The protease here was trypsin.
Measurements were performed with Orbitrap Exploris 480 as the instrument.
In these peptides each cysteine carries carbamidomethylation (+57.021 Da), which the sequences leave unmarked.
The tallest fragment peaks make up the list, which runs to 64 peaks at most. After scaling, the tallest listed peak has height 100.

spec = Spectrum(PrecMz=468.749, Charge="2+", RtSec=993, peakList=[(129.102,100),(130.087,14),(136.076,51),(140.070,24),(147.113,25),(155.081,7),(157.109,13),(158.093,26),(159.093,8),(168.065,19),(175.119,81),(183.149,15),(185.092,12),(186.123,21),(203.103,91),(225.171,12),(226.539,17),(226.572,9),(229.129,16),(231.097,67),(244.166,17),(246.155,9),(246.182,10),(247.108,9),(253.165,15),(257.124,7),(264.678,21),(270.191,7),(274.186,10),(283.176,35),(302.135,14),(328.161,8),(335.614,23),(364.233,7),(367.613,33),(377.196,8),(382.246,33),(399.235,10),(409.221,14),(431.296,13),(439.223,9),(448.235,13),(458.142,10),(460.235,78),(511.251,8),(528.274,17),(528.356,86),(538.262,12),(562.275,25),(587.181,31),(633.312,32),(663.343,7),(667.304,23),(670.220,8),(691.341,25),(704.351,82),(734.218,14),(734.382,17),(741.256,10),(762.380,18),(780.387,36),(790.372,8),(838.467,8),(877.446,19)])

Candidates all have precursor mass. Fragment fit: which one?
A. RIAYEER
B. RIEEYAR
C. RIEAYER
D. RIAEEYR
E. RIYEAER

Choice B (RIEEYAR).

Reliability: 0.99
Explained peaks:
175.119  y1 +R
246.155  y2 +A
409.221  y3 +Y
538.262  y4 +E
667.304  y5 +E
780.387  y6 +I
270.191  b2 +RI
399.235  b3 +E
528.274  b4 +E
691.341  b5 +Y
762.380  b6 +A
157.109  y1-H2O
158.093  y1-NH3
229.129  y2-NH3
253.165  b2-NH3
511.251  b4-NH3
663.343  a5
734.382  a6
460.235  precursor-NH3^2
136.076  Imm-Y